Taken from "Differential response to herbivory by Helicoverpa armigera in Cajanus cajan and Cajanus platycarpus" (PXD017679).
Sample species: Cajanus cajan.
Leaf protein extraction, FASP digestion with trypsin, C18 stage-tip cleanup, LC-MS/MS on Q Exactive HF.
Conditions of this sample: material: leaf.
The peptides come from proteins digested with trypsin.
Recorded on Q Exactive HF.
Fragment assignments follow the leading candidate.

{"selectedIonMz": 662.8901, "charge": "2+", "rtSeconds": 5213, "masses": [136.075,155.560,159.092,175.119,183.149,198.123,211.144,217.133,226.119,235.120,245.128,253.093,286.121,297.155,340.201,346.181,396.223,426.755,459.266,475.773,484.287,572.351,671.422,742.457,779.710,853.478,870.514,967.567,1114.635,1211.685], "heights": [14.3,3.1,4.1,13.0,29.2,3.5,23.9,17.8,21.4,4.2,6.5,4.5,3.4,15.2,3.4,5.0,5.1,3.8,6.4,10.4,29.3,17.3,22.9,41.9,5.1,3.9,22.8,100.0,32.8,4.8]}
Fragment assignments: {"y1": 175.119, "y3": 346.181, "y4": 459.266, "y5": 572.351, "y6": 671.422, "y7": 742.457, "y8": 870.514, "y9": 967.567, "y9 2+": 484.287, "y10": 1114.635, "y11": 1211.685, "b2": 211.144, "y9-NH3 2+": 475.773, "b3-H2O": 340.201, "a2": 183.149, "internal-PQ-CO": 198.123, "internal-PF-CO": 217.133, "internal-PQ": 226.119, "internal-PF": 245.128, "internal-PQA": 297.155, "internal-PQAV": 396.223}
Rank 1: LPFPQAVLINGR
Est. probability: 99%
Modified residues: none
Monoisotopic mass: 1323.7663 Da
Mass error: -0.5 ppm
Share of listed intensity explained: 90%
Bonds covered: 10 of 11
Source protein: L-ascorbate oxidase isogeny (KK1_021699, A0A151TLZ5)
Taxon: Cajanus cajan
Precursor neutral mass: 1323.766 Da
Stretches of unproven order: N10-G11